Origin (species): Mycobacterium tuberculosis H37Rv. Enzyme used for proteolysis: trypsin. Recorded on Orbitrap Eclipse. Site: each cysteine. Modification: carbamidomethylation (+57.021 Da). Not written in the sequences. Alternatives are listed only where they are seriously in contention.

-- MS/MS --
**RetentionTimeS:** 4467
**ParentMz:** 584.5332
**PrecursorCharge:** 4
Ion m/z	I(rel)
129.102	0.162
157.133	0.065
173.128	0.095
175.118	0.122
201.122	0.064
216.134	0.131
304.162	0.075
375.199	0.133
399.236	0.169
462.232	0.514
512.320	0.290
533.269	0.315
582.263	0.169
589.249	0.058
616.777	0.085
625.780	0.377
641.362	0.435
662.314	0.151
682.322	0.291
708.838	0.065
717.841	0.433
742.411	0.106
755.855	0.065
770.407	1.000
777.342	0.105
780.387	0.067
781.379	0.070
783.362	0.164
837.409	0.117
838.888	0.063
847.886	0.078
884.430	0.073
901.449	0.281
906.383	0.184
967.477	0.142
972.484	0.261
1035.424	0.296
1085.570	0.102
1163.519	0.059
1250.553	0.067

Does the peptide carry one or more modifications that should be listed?
None.

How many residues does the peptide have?
20 residues.

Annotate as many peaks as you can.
{"y1": 175.118, "y2": 304.162, "y3": 375.199, "y4": 462.232, "y5": 533.269, "y6": 662.314, "y7": 777.342, "y8": 906.383, "y9": 1035.424, "y10": 1163.519, "y10^2": 582.263, "y11": 1250.553, "y11^2": 625.780, "y12^2": 682.322, "y13^2": 717.841, "y14^2": 783.362, "y15^2": 847.886, "b3": 399.236, "b4": 512.320, "b5": 641.362, "b6": 770.407, "b7": 901.449, "b8": 972.484, "b9": 1085.570, "b14^2": 837.409, "y11-H2O^2": 616.777, "y13-H2O^2": 708.838, "a6": 742.411, "int LS-CO": 173.128, "int LS": 201.122, "int SK": 216.134}

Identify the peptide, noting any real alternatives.
RLEIEEMALSKEEDEASAER (0.99)